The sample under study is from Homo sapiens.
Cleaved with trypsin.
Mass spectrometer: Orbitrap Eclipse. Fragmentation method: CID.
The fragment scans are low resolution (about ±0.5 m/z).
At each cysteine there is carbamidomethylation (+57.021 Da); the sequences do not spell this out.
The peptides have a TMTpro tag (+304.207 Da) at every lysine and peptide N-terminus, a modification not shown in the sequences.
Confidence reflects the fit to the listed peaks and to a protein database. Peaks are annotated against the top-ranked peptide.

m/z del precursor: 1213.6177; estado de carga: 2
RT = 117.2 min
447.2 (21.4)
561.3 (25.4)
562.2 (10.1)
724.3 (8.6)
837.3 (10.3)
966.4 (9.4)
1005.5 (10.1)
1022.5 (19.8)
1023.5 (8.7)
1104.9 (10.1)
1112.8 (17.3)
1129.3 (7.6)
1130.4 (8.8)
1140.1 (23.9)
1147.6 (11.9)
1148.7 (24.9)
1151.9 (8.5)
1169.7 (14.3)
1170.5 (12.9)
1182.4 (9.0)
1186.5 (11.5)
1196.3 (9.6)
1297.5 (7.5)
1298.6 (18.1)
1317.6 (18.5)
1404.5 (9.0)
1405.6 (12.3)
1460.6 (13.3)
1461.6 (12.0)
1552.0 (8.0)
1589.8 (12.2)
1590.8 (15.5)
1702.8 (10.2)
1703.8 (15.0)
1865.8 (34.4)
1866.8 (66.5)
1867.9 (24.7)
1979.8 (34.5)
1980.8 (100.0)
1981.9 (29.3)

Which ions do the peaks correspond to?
{"y4": 447.2, "y5 +N": 561.3, "y6 +Y": 724.3, "y7 +L": 837.3, "y8 +E": 966.4, "y9 +Y": 1129.3, "y11 +FQ": 1404.5, "b6": 1022.5, "b7 +F": 1169.7, "b8 +Q": 1297.5, "b9 +Y": 1460.6, "b10 +E": 1589.8, "b11 +L": 1702.8, "b12 +Y": 1865.8, "b13 +N": 1979.8, "b6-17": 1005.5, "y5 iso1": 562.2, "b6 iso1": 1023.5, "b7 iso1": 1170.5, "b9 iso1": 1461.6}

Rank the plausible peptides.
LYNLDVFQYELYNPM[+15.9949]AL
Reliability: very strong